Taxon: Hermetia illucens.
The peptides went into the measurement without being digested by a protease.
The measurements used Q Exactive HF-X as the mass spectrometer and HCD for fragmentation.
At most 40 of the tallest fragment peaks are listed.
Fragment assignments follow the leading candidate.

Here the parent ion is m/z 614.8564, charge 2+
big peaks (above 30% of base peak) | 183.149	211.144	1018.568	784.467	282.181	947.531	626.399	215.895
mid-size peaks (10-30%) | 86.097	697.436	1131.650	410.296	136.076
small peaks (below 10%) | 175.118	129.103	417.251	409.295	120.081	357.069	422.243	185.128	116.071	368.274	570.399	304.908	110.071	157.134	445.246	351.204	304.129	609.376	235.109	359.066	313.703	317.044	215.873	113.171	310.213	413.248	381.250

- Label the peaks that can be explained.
  a2 at 183.149 | b2 at 211.144 | y10 at 1018.568 | y8 at 784.467 | b3 at 282.181 | y9 at 947.531 | y6 at 626.399 | imm. L/I at 86.097 | y7 at 697.436 | y11 at 1131.650 | imm. Y at 136.076 | y1 at 175.118 | a4 at 417.251 | LA internal at 185.128 | LA-CO internal at 157.134 | b4 at 445.246 | y6-NH3 at 609.376 | AY internal at 235.109 | y6²⁺ at 313.703 | PVL internal at 310.213 | y4-NH3 at 413.248 | APVL internal at 381.250

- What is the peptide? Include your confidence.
  PLAYSAPVLAAR
Match probability: 0.99